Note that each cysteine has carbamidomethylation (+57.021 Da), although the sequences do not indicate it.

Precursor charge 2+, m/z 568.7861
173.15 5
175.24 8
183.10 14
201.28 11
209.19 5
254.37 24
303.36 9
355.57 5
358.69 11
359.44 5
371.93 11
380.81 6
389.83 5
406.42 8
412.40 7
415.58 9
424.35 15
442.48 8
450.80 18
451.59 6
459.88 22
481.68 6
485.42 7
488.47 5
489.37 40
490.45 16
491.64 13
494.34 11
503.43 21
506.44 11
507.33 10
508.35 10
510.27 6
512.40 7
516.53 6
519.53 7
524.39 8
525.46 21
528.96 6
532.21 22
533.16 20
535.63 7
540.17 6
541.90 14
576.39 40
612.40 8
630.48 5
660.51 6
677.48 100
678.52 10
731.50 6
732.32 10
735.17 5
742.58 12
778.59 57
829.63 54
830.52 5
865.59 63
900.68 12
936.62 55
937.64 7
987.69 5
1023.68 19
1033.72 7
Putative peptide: LSASTTSWQR (high, 99%)
Modified residues: none | Molecular formula: C48H77N15O17 | Error: -4.0 ppm | Intensity explained: 56% | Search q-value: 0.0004 | Protein match: LP18708p (nocte, Q9W2U7) | Protein positions: 617-626 | Organism: Drosophila melanogaster | Neutral mass: 1135.558 Da
Interpreted peaks: y1 (175.24), y2 (303.36), y3 (489.37), y4 (576.39), y5 (677.48), y6 (778.59), y6^2 (389.83), y7 (865.59), y8 (936.62), y9 (1023.68), y9^2 (512.40), b2 (201.28), y5-NH3 (660.51), y7-H2O^2 (424.35), y8-H2O^2 (459.88), y9-H2O^2 (503.43), b3-H2O (254.37), b5-H2O (442.48), b7-H2O (630.48), y3 13C (490.45), y5 13C (678.52), y8 13C (937.64)

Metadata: Source species: Drosophila melanogaster. Sample details: strain: S2; material: cells, immunoprecipitated gel band. Proteolysis: trypsin. MS2 spectra: CID, acquired on LTQ Orbitrap Elite. Expect fragment mass errors of up to 0.5 m/z.